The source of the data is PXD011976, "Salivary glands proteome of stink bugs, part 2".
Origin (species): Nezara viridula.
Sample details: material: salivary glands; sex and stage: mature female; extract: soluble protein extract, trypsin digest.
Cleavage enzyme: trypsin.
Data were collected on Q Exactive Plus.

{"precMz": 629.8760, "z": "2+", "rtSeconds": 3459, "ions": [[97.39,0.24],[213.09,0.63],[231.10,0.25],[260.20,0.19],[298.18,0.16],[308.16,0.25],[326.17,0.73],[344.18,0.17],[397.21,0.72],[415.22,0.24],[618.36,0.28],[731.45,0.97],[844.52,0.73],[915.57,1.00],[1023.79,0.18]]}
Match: ETIAILNMLIK
Certainty: 0.99
Modifications: none
Chemical formula: C57H103N13O16S
Calculated monoisotopic mass: 1257.7366 Da
Mass error: +0.6 ppm
Explained intensity: 88%
Cleavages seen: 6 of 10
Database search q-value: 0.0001
From protein: Ran GTPase-activating protein 1 (NEZAVI_LOCUS5708, A0A9P0EFB4)
Taxon: Nezara viridula
Observed mass: 1257.737 Da
Stretches of unproven order: E1-T2, N7-L9, I10-K11
Marked peaks:
b2-H2O+	213.09
b2+	231.10
y2+	260.20
b3-H2O+	326.17
b3+	344.18
b4-H2O+	397.21
b4+	415.22
y5+	618.36
y6+	731.45
y7+	844.52
y8+	915.57